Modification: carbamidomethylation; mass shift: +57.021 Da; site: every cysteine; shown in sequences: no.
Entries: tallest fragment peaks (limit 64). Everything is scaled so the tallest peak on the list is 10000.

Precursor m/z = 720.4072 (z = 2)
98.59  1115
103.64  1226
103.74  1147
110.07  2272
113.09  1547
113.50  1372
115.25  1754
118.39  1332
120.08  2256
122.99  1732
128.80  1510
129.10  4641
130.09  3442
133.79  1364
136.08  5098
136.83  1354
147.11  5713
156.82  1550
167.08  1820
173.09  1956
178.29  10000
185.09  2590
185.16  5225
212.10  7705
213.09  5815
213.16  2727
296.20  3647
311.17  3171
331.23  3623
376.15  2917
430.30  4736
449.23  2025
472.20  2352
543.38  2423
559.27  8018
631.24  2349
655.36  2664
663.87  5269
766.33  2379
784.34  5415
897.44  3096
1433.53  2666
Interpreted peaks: y1 +K = 147.11, y3 +AL = 331.23, y4 +V = 430.30, y5 +I = 543.38, y12^2+ = 663.87, b7 = 784.34, b8 +I = 897.44, y1-H2O = 129.10, y1-NH3 = 130.09, y12-NH3^2+ = 655.36, b7-H2O = 766.33, internal-DDQI = 472.20
Possible identities:
  IPNTDDQIIVALK (99%)
Chemical formula: C64H110N16O21 | Theoretical neutral mass: 1438.8031 Da | Share of listed intensity explained: 34% | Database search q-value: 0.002 | Precursor neutral mass: 1438.800 Da | Termini: one end was not made by the enzyme

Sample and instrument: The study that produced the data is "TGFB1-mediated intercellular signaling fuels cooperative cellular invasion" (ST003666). The sample comes from Homo sapiens. enzyme=trypsin. Acquisition details: instrument Thermo Orbitrap Fusion Lumos Tribrid, fragmentation HCD.